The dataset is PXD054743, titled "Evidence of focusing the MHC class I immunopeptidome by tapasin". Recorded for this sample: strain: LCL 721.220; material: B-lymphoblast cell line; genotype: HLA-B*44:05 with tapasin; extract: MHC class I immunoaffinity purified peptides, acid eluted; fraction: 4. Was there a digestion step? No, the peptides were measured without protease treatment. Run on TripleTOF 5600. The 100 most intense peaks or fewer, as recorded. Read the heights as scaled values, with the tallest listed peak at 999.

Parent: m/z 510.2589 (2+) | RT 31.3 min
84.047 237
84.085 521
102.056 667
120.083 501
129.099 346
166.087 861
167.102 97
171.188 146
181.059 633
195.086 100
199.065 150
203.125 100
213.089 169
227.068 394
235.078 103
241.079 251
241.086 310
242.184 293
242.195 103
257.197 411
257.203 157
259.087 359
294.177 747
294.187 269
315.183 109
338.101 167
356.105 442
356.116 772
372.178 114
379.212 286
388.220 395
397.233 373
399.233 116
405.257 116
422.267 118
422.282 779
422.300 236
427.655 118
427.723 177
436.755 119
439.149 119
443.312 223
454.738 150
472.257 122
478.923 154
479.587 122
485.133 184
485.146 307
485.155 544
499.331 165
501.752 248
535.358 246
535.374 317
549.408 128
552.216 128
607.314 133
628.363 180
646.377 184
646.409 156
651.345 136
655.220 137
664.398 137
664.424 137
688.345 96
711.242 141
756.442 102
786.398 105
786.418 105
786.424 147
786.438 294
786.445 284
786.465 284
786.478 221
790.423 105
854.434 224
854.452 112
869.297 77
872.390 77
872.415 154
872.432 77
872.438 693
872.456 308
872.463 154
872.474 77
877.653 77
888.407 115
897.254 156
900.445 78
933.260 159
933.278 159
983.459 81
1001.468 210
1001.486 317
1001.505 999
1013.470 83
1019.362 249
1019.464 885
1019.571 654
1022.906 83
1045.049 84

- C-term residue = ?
  Phenylalanine, written F.

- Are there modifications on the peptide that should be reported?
  Yes, it has cyclisation to pyroglutamate on the N-terminus.

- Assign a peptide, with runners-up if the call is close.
  [-17.0265]-QDEELKKF [0.99]

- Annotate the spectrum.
  y1 = 166.087; y2 = 294.177; y3 = 422.282; y4 = 535.358; y5 = 664.398; y6++ = 397.233; y7++ = 454.738; b2 = 227.068; b3 = 356.105; b4 = 485.155; b7 = 854.434; b7++ = 427.723; y3-NH3 = 405.257; y5-H2O = 646.409; y6-H2O++ = 388.220; b3-H2O = 338.101; prec-NH3++ = 501.752; EEL internal = 372.178; Imm-E = 102.056; Imm-F = 120.083

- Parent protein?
  AP-5 complex subunit zeta-1 (AP5Z1, O43299), residues 17 to 24.